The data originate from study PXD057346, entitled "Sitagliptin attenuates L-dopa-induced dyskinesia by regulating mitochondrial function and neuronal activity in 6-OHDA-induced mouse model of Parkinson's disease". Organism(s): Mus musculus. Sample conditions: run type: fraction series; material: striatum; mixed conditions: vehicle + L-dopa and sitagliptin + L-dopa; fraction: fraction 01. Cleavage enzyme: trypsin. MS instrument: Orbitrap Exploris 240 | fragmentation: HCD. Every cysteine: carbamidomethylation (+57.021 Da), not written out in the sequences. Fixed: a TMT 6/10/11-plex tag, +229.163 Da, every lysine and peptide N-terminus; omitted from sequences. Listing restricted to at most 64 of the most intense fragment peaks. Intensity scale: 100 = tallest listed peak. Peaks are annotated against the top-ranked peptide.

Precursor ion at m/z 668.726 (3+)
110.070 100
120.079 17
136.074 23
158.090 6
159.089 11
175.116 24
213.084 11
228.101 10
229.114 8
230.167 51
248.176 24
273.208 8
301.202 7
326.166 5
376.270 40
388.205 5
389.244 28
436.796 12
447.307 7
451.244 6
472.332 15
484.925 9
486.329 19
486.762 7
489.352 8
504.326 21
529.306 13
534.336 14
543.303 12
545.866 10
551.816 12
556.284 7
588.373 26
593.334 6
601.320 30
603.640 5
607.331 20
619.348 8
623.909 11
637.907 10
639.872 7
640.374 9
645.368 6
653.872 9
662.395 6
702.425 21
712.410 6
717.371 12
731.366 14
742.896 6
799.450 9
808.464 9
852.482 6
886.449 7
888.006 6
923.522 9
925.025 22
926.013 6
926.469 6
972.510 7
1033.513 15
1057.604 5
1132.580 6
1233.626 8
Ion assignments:
y1 +R: 175.116
y3 +LT: 389.244
y5 +PD: 601.320
y8 +GVE: 886.449
y9 +F: 1033.513
y10 +V: 1132.580
y11 +T: 1233.626
y13++ +LK: 852.482
b1 +A: 301.202
b4++ +LKT: 436.796
b5++ +V: 486.329
b7++ +FG: 588.373
b8++ +V: 637.907
b9++ +E: 702.425
b11++ +PD: 808.464
y1-NH3: 158.090
a1: 273.208
internal-VEP: 326.166
immonium F: 120.079
intact tag: 230.167
Hits: {"ALKTVFGVEPDLTR": 0.99}
Modified residues: only the fixed ones; Chemical formula: C86[13C]8H156N20[15N]2O25; Matched intensity: 36%; Protein: Cytosolic non-specific dipeptidase (Cndp2, Q9D1A2); Order not fixed by the main ion series: L2-K3, P10-D11, L12-T13